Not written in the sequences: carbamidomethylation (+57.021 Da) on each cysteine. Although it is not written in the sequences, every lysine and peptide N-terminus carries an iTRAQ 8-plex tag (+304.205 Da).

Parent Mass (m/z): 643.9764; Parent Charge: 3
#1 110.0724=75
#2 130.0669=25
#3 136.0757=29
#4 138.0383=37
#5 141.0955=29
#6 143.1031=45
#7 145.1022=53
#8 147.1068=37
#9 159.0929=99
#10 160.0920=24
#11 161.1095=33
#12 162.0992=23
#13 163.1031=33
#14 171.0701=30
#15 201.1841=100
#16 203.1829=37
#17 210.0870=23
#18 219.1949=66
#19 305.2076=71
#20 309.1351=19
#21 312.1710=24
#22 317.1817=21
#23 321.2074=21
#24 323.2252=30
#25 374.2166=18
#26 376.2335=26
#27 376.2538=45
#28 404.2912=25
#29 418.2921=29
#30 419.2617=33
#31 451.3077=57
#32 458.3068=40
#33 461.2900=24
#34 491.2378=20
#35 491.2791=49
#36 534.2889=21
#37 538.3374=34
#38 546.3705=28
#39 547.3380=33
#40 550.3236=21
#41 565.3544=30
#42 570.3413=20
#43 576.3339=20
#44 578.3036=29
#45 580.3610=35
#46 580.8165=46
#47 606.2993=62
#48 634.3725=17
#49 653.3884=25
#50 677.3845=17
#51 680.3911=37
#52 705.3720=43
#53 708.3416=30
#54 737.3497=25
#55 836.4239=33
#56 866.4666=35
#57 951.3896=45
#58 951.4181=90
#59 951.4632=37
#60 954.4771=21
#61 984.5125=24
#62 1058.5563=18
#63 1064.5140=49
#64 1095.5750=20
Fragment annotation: 451.3077 = y1+; 565.3544 = y2+; 680.3911 = y3+; 866.4666 = y4+; 376.2538 = b1+; 491.2791 = b2+; 578.3036 = b3+; 836.4239 = b5+; 951.4181 = b6+; 1064.5140 = b7+; 550.3236 = a3+; 159.0929 = imm W; 305.2076 = whole tag
Possible identities:
- ADSEEDIWDNK - secure, 99%
Mods: only the fixed ones | Chemical formula: C69[13C]14H128N20[15N]2O30 | Calculated mass: 1928.9577 Da | Matched intensity: 28% | Bond coverage: 9 of 10 | Species: Arachis hypogaea

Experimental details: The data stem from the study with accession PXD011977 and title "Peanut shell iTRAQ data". Derived from Arachis hypogaea. Recorded for this sample: run type: fraction series; material: shell; extract: high-pH reversed-phase peptide fraction; itraq channels: mixed treatment conditions. Proteolysis was carried out with trypsin. Spectra were acquired on TripleTOF 5600.